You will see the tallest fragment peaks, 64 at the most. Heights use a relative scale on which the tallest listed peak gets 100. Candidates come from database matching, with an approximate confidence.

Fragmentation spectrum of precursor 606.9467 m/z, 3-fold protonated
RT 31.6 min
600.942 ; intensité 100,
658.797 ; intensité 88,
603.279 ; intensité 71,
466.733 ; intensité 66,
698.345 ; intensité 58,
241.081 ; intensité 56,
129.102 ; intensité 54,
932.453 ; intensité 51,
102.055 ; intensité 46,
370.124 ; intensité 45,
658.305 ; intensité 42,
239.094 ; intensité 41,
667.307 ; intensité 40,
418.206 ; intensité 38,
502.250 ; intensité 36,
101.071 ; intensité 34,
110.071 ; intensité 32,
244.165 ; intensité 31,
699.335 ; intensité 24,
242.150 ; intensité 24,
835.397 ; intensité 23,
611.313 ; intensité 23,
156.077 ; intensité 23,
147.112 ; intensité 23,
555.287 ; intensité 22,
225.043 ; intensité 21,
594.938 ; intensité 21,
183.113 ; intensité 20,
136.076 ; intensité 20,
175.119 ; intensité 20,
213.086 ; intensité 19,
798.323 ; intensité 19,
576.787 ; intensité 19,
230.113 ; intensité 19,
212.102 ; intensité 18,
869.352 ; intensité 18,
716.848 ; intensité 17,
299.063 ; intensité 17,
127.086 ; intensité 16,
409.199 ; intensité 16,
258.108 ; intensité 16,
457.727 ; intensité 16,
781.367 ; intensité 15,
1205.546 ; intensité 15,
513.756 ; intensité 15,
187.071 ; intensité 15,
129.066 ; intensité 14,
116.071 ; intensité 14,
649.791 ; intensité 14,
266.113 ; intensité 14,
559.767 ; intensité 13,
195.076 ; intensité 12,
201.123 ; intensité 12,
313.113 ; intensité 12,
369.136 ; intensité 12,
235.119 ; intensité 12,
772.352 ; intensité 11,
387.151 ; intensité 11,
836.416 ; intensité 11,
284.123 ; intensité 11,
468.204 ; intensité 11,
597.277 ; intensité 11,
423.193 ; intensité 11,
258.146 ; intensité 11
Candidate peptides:
1) QEEVQSDAPHSYTTAR [very high, 99%]
PTMs: none; Monoisotopic mass: 1817.8180 Da; Share of listed intensity explained: 68%; Bond coverage: 11 of 15; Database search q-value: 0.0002; Protein: DNA replication licensing factor MCM7 (MCM7, A0A176WEM4); Position in protein: 576-591; Protein's organism: Marchantia polymorpha; Residues the ladder does not order: Q1-E2, Y12-A15
Peak annotations:
101.071 → a1
102.055 → immonium E
110.071 → immonium H
136.076 → immonium Y
175.119 → y1
187.071 → int. DA
230.113 → a2
235.119 → int. PH
241.081 → b2-NH3
258.108 → b2
284.123 → int. DAP
369.136 → b3-H2O
370.124 → b3-NH3
387.151 → b3
409.199 → y7-H2O++
418.206 → y7++
457.727 → y8-H2O++
466.733 → y8++
468.204 → b4-H2O
502.250 → y9++
559.767 → y10++
600.942 → precursor-H2O+++
603.279 → y11++
611.313 → y5
658.305 → y12-H2O++
658.797 → y12-NH3++
667.307 → y12++
698.345 → y6
716.848 → y13++
772.352 → y14-H2O++
781.367 → y14++
798.323 → b7-H2O
835.397 → y7
869.352 → b8-H2O
932.453 → y8
1205.546 → y11

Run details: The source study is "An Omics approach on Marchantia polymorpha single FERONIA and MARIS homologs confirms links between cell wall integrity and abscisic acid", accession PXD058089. Derived from Marchantia polymorpha. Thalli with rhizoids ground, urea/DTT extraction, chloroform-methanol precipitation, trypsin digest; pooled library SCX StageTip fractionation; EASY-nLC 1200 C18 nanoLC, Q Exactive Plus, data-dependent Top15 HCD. Protease: trypsin. Instrument: Q Exactive Plus; fragmentation: HCD.